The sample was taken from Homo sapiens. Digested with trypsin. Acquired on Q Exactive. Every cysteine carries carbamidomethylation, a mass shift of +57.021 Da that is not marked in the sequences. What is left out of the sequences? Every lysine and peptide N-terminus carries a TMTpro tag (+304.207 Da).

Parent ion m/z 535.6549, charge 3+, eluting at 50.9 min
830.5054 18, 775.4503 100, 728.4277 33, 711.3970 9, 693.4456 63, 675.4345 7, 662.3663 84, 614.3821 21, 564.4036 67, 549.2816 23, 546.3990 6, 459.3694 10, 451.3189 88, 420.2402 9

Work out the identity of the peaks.
b1+: 420.2402
y1+: 451.3189
b2+: 549.2816
y2+: 564.4036
b3+: 662.3663
y3-H2O+: 675.4345
y3+: 693.4456
b4+: 775.4503
y4+: 830.5054

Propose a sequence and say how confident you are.
DELIHELK
Conf.: 99%
Next best: none

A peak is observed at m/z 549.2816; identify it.
The ion at m/z 549.2816 is b2+, corresponding to the first 2 residues (DE), charge 1+.